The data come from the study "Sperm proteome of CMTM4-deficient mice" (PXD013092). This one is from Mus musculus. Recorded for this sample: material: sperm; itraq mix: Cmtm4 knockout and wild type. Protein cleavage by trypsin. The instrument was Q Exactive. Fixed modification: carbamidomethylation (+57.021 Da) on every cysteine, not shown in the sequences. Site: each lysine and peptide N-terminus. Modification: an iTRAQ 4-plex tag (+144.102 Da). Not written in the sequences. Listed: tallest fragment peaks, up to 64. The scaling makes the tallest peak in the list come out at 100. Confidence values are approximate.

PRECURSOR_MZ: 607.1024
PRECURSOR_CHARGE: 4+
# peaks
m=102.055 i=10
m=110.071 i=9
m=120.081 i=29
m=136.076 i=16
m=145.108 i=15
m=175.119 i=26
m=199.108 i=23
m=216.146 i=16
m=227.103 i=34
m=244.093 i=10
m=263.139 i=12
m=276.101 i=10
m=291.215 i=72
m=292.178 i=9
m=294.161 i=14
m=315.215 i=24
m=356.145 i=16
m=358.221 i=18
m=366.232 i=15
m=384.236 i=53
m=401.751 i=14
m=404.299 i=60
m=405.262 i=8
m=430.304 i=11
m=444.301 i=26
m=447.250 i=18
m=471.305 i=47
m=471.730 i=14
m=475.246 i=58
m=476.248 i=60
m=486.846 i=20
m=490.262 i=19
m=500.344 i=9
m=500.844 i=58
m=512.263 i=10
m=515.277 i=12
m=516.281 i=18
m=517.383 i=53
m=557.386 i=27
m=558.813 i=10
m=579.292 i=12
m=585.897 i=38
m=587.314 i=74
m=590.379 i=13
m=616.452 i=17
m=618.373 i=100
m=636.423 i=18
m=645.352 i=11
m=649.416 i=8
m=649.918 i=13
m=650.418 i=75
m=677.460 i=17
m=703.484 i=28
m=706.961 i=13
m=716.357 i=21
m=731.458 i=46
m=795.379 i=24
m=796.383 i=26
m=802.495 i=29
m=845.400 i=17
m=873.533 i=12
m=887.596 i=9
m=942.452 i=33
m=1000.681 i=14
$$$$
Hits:
  FLKPLLIGELAPEEPSLDR (prob. 99%)
Monoisotopic mass: 2424.3872 Da; Precursor error: -2.8 ppm; Bonds covered: 15 of 18; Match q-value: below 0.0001; Protein: Acyl-CoA 6-desaturase (Fads2, Q9Z0R9); Location: 85-103; Taxon: Mus musculus; Stretches of unproven order: P4-L5, S16-D18
Explained peaks:
* 102.06 = imm. E
* 120.08 = imm. F
* 145.11 = tag ion
* 175.12 = y1
* 292.18 = b1
* 294.16 = y5^2
* 356.15 = PEE internal
* 405.26 = b2
* 444.30 = b5^2
* 471.73 = y8^2
* 490.26 = y4
* 500.84 = b6^2
* 557.39 = b7^2
* 585.90 = b8^2
* 587.31 = y5
* 650.42 = b9^2
* 677.46 = b3
* 706.96 = b10^2
* 716.36 = y6
* 845.40 = y7
* 887.60 = b5
* 942.45 = y8
* 1000.68 = b6